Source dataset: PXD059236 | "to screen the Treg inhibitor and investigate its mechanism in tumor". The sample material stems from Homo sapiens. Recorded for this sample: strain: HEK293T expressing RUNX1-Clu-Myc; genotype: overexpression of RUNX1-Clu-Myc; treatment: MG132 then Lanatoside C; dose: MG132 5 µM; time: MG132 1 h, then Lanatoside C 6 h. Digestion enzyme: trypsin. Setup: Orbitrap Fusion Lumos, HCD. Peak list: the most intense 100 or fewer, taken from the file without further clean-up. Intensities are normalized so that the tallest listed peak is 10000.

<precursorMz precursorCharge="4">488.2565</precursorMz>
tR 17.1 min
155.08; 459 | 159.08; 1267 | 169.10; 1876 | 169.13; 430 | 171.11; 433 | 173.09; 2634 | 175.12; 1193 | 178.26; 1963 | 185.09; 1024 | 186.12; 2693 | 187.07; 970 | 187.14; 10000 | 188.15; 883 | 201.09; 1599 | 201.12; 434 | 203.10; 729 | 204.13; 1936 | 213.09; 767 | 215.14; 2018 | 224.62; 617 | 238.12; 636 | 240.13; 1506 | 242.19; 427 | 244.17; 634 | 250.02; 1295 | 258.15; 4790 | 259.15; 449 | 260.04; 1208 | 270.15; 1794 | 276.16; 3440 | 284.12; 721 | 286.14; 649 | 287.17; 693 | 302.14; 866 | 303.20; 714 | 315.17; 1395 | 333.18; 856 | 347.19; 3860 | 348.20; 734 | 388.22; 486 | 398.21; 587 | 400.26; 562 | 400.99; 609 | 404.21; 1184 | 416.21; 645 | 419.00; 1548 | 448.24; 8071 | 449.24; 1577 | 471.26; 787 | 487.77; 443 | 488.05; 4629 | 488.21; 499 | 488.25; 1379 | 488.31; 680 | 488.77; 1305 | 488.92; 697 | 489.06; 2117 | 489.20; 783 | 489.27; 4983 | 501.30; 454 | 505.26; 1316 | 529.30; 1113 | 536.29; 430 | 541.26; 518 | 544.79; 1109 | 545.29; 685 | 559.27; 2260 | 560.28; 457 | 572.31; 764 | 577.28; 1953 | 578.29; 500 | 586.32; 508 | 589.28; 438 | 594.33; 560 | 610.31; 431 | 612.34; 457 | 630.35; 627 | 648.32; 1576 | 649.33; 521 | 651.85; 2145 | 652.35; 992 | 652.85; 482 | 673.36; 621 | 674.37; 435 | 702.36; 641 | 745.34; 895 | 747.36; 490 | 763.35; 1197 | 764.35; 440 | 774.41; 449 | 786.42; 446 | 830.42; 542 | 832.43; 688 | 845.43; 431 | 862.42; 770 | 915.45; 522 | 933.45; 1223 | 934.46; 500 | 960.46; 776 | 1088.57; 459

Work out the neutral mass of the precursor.
The calculation (m/z − 1.00728) × 4 returns 1948.997 Da.

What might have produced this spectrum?
TLKGETTTK[Carbamidomethyl]AVDAETAEK
ID confidence: probable

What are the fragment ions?
| m/z | ion |
|---|---|
| 187.14 | a2 |
| 448.24 | y4 |
| 258.15 | y2-H2O |
| 347.19 | y3 |
| 276.16 | y2 |
| 186.12 | internal KG |
| 173.09 | internal TA |
| 559.27 | y5-H2O |
| 651.85 | b12^2+ |
| 215.14 | b2 |
| 577.28 | y5 |
| 201.09 | internal AE |
| 449.24 | y4 M+1 |
| 648.32 | y6 |
| 315.17 | internal KGE |
| 159.08 | internal GE-CO |
| 933.45 | y9 |
| 763.35 | y7 |
| 529.30 | b5 |
| 185.09 | internal TT-H2O |
| 652.35 | b12^2+ M+1 |
| 187.07 | internal GE |
| 745.34 | y7-H2O |
| 188.15 | a2 M+1 |
| 302.14 | internal AET |
| 471.26 | internal K[Carbamidomethyl]AVD |
| 862.42 | y8 |
| 348.20 | y3 M+1 |
| 203.10 | internal TT |
| 284.12 | internal AET-H2O |
| 287.17 | internal TK[Carbamidomethyl] |
| 286.14 | internal AVD |
| 416.21 | internal KGET |
| 702.36 | y13-H2O^2+ |
| 630.35 | b6 |
| 224.62 | y4^2+ |
| 400.26 | b4 |
| 594.33 | b11^2+ |
| 915.45 | y9-H2O |
| 649.33 | y6 M+1 |
| 578.29 | y5 M+1 |
| 934.46 | y9 M+1 |
| 388.22 | internal TTK[Carbamidomethyl] |
| 652.85 | b12^2+ M+2 |
| 155.08 | internal TA-H2O |
| 560.28 | y5-H2O M+1 |
| 612.34 | b6-H2O |
| 501.30 | a5 |
| 259.15 | y2-H2O M+1 |
| 764.35 | y7 M+1 |
| 171.11 | internal AV |
| 610.31 | y11^2+ |
| 536.29 | b10-NH3^2+ |
| 242.19 | internal LK |

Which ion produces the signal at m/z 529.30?
m/z 529.30 = b5; the first 5 residues (TLKGE), charge 1+.

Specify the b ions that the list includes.
b2, b4, b5, b6, b11 and b12.

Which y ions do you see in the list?
y2, y3, y4, y5, y6, y7, y8, y9 and y11.